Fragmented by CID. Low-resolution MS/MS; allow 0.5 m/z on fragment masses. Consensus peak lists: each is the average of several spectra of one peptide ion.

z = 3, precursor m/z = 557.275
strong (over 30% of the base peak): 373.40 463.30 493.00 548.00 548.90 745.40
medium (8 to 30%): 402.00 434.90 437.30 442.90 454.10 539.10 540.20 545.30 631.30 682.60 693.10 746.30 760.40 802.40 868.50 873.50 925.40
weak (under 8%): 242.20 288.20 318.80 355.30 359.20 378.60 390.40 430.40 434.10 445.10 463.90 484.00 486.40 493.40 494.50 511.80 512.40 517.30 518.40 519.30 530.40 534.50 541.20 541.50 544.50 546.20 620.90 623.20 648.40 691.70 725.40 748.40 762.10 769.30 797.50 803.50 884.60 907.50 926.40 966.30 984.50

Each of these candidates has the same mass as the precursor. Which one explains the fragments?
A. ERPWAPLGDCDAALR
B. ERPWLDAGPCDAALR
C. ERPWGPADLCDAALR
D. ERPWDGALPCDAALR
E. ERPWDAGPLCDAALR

B. Tally of matched b and y ions: 12 for A, 23 for B, 10 for C, 15 for D and 12 for E.

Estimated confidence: 99%
Fragment annotation: 288.20 = y2, 355.30 = a3, 359.20 = y3, 373.40 = y7++, 402.00 = y8++, 430.40 = y4, 434.90 = b7++, 437.30 = y9++, 463.30 = b8++, 511.80 = b9++, 545.30 = y5, 546.20 = y5 M+1, 620.90 = b11++, 631.30 = y6-NH3, 648.40 = y6, 693.10 = y13++, 745.40 = y7, 746.30 = y7 M+1, 748.40 = b14++, 797.50 = b6, 802.40 = y8, 803.50 = y8 M+1, 868.50 = b7, 873.50 = y9, 907.50 = b8-H2O, 925.40 = b8, 926.40 = b8 M+1